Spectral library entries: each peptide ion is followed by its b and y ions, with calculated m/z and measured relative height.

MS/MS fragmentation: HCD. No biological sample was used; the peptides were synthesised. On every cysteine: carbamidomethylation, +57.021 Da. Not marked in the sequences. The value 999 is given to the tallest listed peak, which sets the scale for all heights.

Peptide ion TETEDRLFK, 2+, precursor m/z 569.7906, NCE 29
147.113(503) [y1]
231.098(805) [b2]
294.181(151) [y2]
332.145(86) [b3]
423.204(76) [b7(2+)]
454.745(689) [y7(2+)]
496.738(49) [b8(2+)]
519.267(248) [y8(2+)]
563.366(183) [y4]
576.215(84) [b5]
678.393(135) [y5]
807.436(196) [y6]
845.400(188) [b7]
908.484(999) [y7]
992.468(306) [b8]

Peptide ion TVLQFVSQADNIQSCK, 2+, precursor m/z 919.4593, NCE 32
147.113(100) [y1]
201.123(582) [b2]
307.143(112) [y2]
314.207(199) [b3]
394.175(354) [y3]
442.266(147) [b4]
522.234(333) [y4]
589.334(163) [b5]
635.318(128) [y5]
688.403(43) [b6]
749.361(302) [y6]
864.388(269) [y7]
935.425(400) [y8]
1063.484(160) [y9]
1150.516(999) [y10]
1249.584(469) [y11]
1396.653(426) [y12]
1524.711(51) [y13]
1637.795(53) [y14]

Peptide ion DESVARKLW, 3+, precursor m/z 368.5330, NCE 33
205.097(812) [y1]
245.077(260) [b2]
301.692(58) [y4(2+)]
318.181(166) [y2]
337.211(768) [y5(2+)]
386.745(656) [y6(2+)]
430.261(958) [y7(2+)]
446.276(60) [y3]
450.251(9) [b8(2+)]
494.782(51) [y8(2+)]
602.377(108) [y4]
673.414(999) [y5]
772.483(92) [y6]
859.515(24) [y7]

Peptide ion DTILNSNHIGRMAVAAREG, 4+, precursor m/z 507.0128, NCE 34
181.095(8) [y3(2+)]
205.082(5) [y2]
217.082(385) [b2]
252.132(9) [y5(2+)]
301.666(10) [y6(2+)]
330.166(41) [b3]
361.183(14) [y3]
423.228(112) [y12(3+)]
443.250(13) [b4]
461.242(82) [y13(3+)]
480.756(39) [y9(2+)]
490.253(168) [y14(3+)]
509.267(477) [y10(2+)]
528.267(671) [y15(3+)]
565.809(370) [y11(2+)]
565.962(999) [y16(3+)]
603.656(217) [y17(3+)]
611.320(9) [b11(2+)]
634.338(252) [y12(2+)]
637.339(16) [y18(3+)]
673.363(91) [y7]
691.359(168) [y13(2+)]
734.875(447) [y14(2+)]
791.897(714) [y15(2+)]
804.403(40) [y8]
848.439(192) [y16(2+)]

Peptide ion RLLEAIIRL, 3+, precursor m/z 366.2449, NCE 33
132.102(325) [y1]
270.192(398) [b2]
288.203(407) [y2]
383.277(300) [b3]
401.287(999) [y3]
512.319(557) [b4]
514.371(235) [y4]